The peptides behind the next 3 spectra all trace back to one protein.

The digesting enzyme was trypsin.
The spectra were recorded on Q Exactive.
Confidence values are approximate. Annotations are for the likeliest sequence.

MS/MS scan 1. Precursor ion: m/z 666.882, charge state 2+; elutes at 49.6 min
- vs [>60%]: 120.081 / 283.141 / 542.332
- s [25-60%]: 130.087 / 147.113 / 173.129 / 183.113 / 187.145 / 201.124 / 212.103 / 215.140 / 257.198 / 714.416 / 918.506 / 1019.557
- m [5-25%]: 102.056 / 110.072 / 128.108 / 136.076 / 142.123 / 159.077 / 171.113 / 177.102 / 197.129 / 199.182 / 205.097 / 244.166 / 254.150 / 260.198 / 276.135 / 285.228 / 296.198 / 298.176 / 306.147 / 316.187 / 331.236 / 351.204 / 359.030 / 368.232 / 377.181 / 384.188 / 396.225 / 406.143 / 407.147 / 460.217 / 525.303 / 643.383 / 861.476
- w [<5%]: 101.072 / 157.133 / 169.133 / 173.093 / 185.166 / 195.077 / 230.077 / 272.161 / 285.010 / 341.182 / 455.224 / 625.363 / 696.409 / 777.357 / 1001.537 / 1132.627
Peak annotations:
147.11 y1 +K
260.20 y2 +I
331.24 y3 +A
542.33 y5 +PN
643.38 y6 +T
714.42 y7 +A
918.51 y9 +GF
1019.56 y10 +T
201.12 b2 +VT
130.09 y1-NH3
525.30 y5-NH3
625.36 y6-H2O
696.41 y7-H2O
1001.54 y10-H2O
183.11 b2-H2O
296.20 b3-H2O
173.13 a2
159.08 internal TG
173.09 internal AT
177.10 internal GF-CO
187.15 internal TI-CO
197.13 internal TI-H2O
205.10 internal GF
212.10 internal PN
215.14 internal TI
254.15 internal ITG-H2O
272.16 internal ITG
276.14 internal GFA
283.14 internal PNA
298.18 internal TIT-H2O
306.15 internal TGF
316.19 internal TIT
377.18 internal TGFA
384.19 internal ATPN
396.23 internal PNAI
120.08 immonium F
Assignment: VTITGFATPNAIK
Certainty: high

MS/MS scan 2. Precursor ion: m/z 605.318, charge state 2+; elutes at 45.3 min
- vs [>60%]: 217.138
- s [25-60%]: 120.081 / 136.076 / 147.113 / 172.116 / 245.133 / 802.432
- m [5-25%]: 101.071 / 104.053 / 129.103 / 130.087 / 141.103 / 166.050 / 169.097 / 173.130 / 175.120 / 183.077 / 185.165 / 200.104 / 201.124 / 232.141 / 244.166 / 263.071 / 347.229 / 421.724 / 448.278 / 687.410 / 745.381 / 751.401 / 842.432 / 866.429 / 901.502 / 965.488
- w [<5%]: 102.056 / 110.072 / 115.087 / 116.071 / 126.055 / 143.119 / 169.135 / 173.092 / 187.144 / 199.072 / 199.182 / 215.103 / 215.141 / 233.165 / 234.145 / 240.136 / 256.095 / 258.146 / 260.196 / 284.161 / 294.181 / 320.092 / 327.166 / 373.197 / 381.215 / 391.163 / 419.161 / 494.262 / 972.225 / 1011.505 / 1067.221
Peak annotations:
147.11 y1 +K
260.20 y2 +L
347.23 y3 +S
448.28 y4 +T
751.40 y7 +M(ox)GV
866.43 y8 +D
965.49 y9 +V
245.13 b2 +ML
129.10 y1-H2O
130.09 y1-NH3
802.43 y8-CH4SO
901.50 y9-CH4SO
217.14 a2
240.14 internal GVT-H2O
258.15 internal GVT
320.09 internal DM(ox)G
419.16 internal VDM(ox)G
104.05 immonium M
Assignment: MLVDM(ox)GVTSLK
Certainty: high

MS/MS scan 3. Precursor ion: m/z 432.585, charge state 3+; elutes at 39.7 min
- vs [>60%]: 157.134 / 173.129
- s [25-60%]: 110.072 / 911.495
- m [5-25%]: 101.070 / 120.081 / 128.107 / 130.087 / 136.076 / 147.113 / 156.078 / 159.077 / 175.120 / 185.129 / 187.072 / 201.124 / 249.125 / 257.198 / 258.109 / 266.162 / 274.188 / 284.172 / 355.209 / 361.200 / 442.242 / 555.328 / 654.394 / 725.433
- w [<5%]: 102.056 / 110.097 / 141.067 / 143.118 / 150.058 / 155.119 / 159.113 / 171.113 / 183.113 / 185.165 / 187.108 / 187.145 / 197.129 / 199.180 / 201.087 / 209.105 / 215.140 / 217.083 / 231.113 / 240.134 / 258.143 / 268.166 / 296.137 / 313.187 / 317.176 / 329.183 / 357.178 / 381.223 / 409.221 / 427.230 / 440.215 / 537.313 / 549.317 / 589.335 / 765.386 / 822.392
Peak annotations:
147.11 y1 +K
284.17 y2 +H
355.21 y3 +A
442.24 y4 +S
555.33 y5 +L
654.39 y6 +V
725.43 y7 +A
911.50 y9 +GE
185.13 b2 +AI
130.09 y1-NH3
266.16 y2-H2O
537.31 y5-H2O
268.17 b3-H2O
157.13 a2
141.07 internal SA-H2O
143.12 internal AV-CO
159.08 internal SA
171.11 internal AV
173.13 internal TV-CO
183.11 internal TV-H2O
187.07 internal GE
187.15 internal IT-CO
197.13 internal IT-H2O
201.09 internal EA
201.12 internal TV
209.11 internal AH
215.14 internal IT
240.13 internal TVG-H2O
258.11 internal GEA
258.14 internal TVG
296.14 internal SAH
357.18 internal VGEA
409.22 internal LSAH
102.06 immonium E
110.07 immonium H
Assignment: AITVGEAVLSAHK
Certainty: high

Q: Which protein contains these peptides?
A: Periplasmic binding protein domain-containing protein (HMPREF9195_00529, A0AA87NTS4, Treponema medium).

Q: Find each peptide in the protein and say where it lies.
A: MLVDMGVTSLK (146-156), AITVGEAVLSAHK (216-228), VTITGFATPNAIK (258-270).

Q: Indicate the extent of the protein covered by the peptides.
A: Coverage 10% (37/359 residues).